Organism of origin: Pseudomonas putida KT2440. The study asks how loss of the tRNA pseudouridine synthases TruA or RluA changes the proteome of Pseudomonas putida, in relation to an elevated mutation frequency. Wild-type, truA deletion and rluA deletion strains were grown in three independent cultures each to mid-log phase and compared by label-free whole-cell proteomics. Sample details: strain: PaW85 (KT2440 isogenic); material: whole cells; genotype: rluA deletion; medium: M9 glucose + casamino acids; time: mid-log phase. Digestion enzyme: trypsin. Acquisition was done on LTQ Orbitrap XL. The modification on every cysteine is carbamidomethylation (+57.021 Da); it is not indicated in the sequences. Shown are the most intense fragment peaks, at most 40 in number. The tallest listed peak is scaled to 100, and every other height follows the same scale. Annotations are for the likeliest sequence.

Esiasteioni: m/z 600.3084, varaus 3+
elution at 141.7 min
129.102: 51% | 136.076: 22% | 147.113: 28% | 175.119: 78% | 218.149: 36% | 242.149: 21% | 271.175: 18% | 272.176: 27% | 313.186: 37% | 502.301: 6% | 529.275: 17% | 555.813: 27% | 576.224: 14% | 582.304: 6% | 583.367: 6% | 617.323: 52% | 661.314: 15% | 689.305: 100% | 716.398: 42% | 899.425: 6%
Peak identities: 147.11 y(1) | 502.30 y(5) | 617.32 y(6) | 716.40 y(7) | 555.81 y(11)++ | 576.22 b(5) | 689.31 b(6) | 129.10 y(1)-H2O | 661.31 a(6) | 136.08 immonium Y
Top candidate: YSMHGIPPSLVDQGLGK
Est. probability: 90%
Error: -2.8 ppm | Intensity explained: 59% | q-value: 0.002 | Observed mass: 1797.903 Da | Residues the ladder does not order: Y1-G5, P7-L10, Q13-G16